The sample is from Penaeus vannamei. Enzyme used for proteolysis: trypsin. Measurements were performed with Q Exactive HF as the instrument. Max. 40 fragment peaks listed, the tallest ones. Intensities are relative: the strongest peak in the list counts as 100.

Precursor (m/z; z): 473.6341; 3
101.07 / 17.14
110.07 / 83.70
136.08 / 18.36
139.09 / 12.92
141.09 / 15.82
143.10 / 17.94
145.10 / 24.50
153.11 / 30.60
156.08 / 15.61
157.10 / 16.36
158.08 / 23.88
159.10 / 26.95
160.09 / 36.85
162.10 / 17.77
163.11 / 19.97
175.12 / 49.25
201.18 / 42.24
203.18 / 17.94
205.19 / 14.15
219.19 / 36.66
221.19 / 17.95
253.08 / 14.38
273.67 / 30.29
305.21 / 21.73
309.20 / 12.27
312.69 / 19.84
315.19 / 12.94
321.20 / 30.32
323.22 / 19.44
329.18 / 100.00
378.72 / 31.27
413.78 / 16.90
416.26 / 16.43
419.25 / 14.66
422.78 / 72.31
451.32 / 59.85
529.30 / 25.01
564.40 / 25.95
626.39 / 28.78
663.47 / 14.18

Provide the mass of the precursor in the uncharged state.
Take the m/z, subtract 1.00728, multiply what remains by 3, and you get 1417.880 Da.

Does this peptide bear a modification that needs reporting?
Yes - an iTRAQ 8-plex tag on the N-terminus and an iTRAQ 8-plex tag on K7.

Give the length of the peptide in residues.
Peptide length = 7 residues.

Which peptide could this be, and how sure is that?
[iTRAQ8plex]-SHQVVIK[iTRAQ8plex]
Chance of being right: 95%
Other contenders: n/a

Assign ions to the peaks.
immonium Q at 101.07; immonium H at 110.07; cleaved tag at 305.21; b3²⁺ at 329.18; b4²⁺ at 378.72; b5-H2O²⁺ at 419.25; y1 at 451.32; b2 at 529.30; y2 at 564.40; y3 at 663.47

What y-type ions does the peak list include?
y1, y2 and y3.

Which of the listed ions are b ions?
b2, b3 and b4.

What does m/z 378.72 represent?
The signal at m/z 378.72 is annotated b4²⁺: the first 4 residues (SHQV), charge 2+.